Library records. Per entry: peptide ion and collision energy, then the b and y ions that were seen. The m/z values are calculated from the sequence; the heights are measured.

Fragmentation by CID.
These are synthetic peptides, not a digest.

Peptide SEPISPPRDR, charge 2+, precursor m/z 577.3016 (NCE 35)
175.119 5 y1
217.082 1 b2
290.146 1 y2
314.135 2 b3
320.680 4 y5^2
364.196 7 y6^2
420.738 1 y7^2
427.219 1 b4
432.732 1 b8^2
446.247 1 y3
469.264 100 y8^2
490.246 1 b9^2
514.251 2 b5
533.786 1 y9^2
543.300 1 y4
611.304 1 b6
640.353 7 y5
708.356 1 b7
727.385 5 y6
840.469 1 y7
864.457 1 b8
937.521 1 y8
979.484 18 b9

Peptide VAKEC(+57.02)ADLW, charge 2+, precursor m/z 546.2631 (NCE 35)
171.113 4 b2
205.097 39 y1
299.208 3 b3
318.181 16 y2
330.163 2 b6^2
387.676 2 b7^2
428.250 5 b4
433.208 4 y3
444.218 9 b8^2
461.210 1 y7^2
496.729 2 y8^2
504.245 6 y4
588.281 9 b5
659.318 15 b6
664.276 4 y5
774.345 23 b7
793.319 5 y6
887.429 100 b8
921.413 23 y7
992.451 5 y8

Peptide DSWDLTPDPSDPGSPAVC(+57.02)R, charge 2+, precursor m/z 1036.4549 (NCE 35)
335.150 2 y2
389.146 2 b3
434.218 1 y3
504.173 3 b4
505.255 1 y4
523.240 1 y10^2
602.308 17 y5
617.257 6 b5
629.280 1 y12^2
677.806 4 y13^2
689.340 2 y6
718.304 28 b6
728.330 7 y14^2
746.361 1 y7
784.872 2 y15^2
815.357 1 b7
842.386 3 y16^2
843.414 52 y8
930.384 8 b8
935.425 2 y17^2
958.441 7 y9
978.941 3 y18^2
1027.437 6 b9
1045.473 1 y10
1114.469 3 b10
1142.526 27 y11
1229.496 21 b11
1257.553 2 y12
1326.548 1 b12
1354.606 100 y13
1383.570 1 b13
1455.653 18 y14
1470.602 9 b14
1568.737 1 y15
1638.692 1 b16
1683.764 1 y16
1737.760 4 b17
1897.791 1 b18

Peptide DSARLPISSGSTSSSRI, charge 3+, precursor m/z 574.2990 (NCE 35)
188.121 1 y3^2
203.066 1 b2
215.606 1 b4^2
272.148 1 b5^2
274.103 1 b3
275.153 1 y5^2
288.203 4 y2
320.674 7 b6^2
325.677 4 y6^2
369.193 3 y7^2
375.235 18 y3
377.216 9 b7^2
397.704 3 y8^2
420.732 10 b8^2
430.204 3 b4
441.220 11 y9^2
462.267 38 y4
464.248 27 b9^2
484.736 20 y10^2
492.759 31 b10^2
536.275 30 b11^2
543.289 11 b5
549.299 63 y5
586.799 26 b12^2
589.804 5 y12^2
630.315 24 b13^2
640.341 1 b6
646.346 4 y13^2
650.347 29 y6
673.831 11 b14^2
717.347 9 b15^2
724.397 2 y14^2
737.379 15 y7
753.425 28 b7
759.915 6 y15^2
794.400 13 y8
795.398 100 b16^2
803.431 1 y16^2
840.457 16 b8
881.432 4 y9
927.489 8 b9
968.464 3 y10
984.511 7 b10
1071.543 3 b11
1081.548 1 y11
1172.591 1 b12

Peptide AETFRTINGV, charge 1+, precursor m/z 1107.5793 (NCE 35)
449.203 2 b4
503.282 1 y5
605.304 13 b5
659.383 4 y6
706.352 6 b6
806.452 7 y7
819.436 4 b7
907.500 100 y8
933.479 12 b8
990.500 44 b9
1036.542 2 y9

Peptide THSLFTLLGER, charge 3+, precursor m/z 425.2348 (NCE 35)
120.061 1 b2^2
163.577 1 b3^2
175.119 15 y1
181.095 1 y3^2
220.119 1 b4^2
237.637 14 y4^2
239.114 2 b2
293.653 2 b5^2
294.179 8 y5^2
304.162 5 y2
326.146 4 b3
344.703 9 y6^2
361.183 100 y3
400.719 63 b7^2
439.230 3 b4
457.261 94 b8^2
474.267 38 y4
485.771 14 b9^2
518.295 2 y9^2
550.293 4 b10^2
586.298 2 b5
587.351 5 y5
687.346 6 b6
688.399 3 y6
800.430 16 b7
835.467 1 y7
913.514 1 b8